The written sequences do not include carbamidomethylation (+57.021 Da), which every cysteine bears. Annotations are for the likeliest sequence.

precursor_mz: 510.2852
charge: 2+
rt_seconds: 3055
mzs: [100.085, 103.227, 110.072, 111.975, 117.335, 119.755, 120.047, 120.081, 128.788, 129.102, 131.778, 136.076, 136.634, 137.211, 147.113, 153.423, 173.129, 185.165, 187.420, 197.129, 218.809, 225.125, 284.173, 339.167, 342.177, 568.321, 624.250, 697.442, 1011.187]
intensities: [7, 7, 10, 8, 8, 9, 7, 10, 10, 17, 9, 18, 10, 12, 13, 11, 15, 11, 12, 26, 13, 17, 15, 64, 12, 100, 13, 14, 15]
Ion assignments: y5+ = 568.321, b3+ = 339.167, a2+ = 197.129, y1-H2O+ = 129.102, b2+ = 225.125, y2+ = 284.173, y1+ = 147.113, imm H = 110.072
Best hit: [Gln->pyro-Glu]-QINIGNLHK (99%)
Chemical formula: C45H74N14O13; Precursor mass error: -0.1 ppm; Cleavages seen: 5 of 8; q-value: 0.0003; From protein: Zinc finger protein, putative (PBANKA_1237600, A0A509AQU0); Organism: Plasmodium berghei; Measured neutral mass: 1018.556 Da; Residues whose order the peaks leave open: Q1-I2, G5-L7

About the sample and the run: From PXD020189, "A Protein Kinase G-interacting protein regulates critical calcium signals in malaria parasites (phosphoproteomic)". The sample analysed here came from Plasmodium berghei ANKA. Recorded for this sample: strain: ANKA. Proteins were cut into peptides with trypsin. What were the spectra measured on? Orbitrap Fusion Lumos.